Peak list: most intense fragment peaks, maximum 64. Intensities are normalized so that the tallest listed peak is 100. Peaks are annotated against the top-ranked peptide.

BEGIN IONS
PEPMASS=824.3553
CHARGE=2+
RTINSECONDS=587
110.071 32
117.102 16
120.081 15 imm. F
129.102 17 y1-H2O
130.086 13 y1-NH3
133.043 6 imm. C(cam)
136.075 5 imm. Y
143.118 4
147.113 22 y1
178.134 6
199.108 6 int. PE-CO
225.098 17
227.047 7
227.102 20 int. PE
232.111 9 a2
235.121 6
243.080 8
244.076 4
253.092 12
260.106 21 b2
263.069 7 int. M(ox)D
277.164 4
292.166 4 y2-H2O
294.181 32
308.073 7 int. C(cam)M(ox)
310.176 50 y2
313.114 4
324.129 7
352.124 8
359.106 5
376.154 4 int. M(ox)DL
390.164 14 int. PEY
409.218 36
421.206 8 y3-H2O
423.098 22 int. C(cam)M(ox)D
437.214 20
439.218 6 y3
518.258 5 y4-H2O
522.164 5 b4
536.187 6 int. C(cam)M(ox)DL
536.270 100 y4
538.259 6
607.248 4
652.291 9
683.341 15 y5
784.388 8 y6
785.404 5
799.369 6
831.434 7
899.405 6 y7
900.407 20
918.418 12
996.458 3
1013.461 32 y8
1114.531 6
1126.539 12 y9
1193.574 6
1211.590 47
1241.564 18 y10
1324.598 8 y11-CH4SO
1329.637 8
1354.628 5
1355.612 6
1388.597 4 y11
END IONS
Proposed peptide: VC(cam)M(ox)DLNDTFPEYK
Chance of being right: 0.99
Formula: C71H106N16O25S2
Monoisotopic mass: 1646.6956 Da
Precursor error: +0.2 ppm
Bond coverage: 11 of 12
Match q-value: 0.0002
Probably co-isolated: IADHPTLTFNEDFK (2+, m/z 824.40): 294.181 is y2, 437.214 is b4, 652.291 is y5, 900.407 is y7, 1211.590 is y10, 1354.628 is b12

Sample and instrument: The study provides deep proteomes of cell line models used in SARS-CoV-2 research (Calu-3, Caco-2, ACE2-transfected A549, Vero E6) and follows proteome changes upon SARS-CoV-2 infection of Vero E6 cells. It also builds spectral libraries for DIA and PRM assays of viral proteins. Sample details: material: cells. For digestion, trypsin was used. Spectra from Orbitrap Fusion Lumos.